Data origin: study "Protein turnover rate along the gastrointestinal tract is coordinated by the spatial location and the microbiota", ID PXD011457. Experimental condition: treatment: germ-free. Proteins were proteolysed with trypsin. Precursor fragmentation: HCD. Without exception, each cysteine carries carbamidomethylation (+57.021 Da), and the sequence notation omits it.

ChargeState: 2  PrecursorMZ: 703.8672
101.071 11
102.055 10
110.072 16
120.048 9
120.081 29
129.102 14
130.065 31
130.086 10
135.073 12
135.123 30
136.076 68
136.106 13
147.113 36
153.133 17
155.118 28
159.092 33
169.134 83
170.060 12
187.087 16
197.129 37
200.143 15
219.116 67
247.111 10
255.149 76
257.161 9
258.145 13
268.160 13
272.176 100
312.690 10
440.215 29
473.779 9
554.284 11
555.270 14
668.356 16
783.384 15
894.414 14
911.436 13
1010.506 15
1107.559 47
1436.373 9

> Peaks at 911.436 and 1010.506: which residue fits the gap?
gap=99.070; residue=valine (V); residue mass=99.068

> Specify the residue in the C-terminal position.
K (lysine).

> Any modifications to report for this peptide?
Yes - a heavy SILAC label on K12.

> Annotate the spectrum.
y1+ = 153.133, y2+ = 268.160, y5+ = 555.270, y6+ = 668.356, y7+ = 783.384, y8+ = 911.436, y9+ = 1010.506, y10+ = 1107.559, y10++ = 554.284, y1-H2O+ = 135.123, y1-NH3+ = 136.106, y8-NH3+ = 894.414, a2+ = 272.176, int PVQD = 440.215, imm(Q) = 101.071, imm(E) = 102.055, imm(W) = 159.092

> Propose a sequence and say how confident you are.
WLPVQDLGTEDK[Label:13C(6)]
Confidence: secure, 99%

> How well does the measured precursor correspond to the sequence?
The m/z should be 703.8665 in theory, so the error is +1.0 ppm.

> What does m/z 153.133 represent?
The ion observed at m/z 153.133 is y1+. It represents the last residue (K), charge 1+.

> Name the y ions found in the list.
y1, y2, y5, y6, y7, y8, y9 and y10.

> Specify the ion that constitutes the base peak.
At m/z 272.176: a2+, corresponding to the first 2 residues (WL), charge 1+, minus CO.